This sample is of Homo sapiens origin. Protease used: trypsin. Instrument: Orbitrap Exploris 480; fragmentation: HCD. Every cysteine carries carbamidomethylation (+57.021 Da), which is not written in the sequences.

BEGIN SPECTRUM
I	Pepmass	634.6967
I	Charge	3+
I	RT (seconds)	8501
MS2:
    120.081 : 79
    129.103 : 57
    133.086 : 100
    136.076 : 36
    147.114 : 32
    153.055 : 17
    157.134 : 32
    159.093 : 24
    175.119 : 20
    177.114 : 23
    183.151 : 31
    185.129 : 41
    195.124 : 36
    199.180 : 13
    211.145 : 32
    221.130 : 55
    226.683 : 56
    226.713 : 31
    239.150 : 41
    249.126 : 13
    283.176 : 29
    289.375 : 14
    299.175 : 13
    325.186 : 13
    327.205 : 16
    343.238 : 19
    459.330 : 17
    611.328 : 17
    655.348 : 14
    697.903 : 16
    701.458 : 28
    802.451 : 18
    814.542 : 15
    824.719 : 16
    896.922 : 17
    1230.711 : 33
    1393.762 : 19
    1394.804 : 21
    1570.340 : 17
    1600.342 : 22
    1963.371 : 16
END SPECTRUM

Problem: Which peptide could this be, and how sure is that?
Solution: LANPLYTEWILEAIKK (high, 99%)

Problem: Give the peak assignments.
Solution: y1-H2O = 129.103, imm Y = 136.076, y1 = 147.114, a2 = 157.134, imm W = 159.093, b2 = 185.129, b3 = 299.175, int(NPL) = 325.186, y4 = 459.330, b6-NH3 = 655.348, y6 = 701.458, y7 = 814.542, y10 = 1230.711

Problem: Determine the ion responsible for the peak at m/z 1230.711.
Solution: The ion y10 gives the peak at m/z 1230.711; it corresponds to the last 10 residues (TEWILEAIKK), charge 1+.

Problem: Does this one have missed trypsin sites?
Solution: The peptide has 1, after K15.

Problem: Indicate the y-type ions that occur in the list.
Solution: y1, y4, y6, y7 and y10.

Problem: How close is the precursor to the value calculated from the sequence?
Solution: The error is +1.1 ppm relative to the theoretical m/z of 634.6960.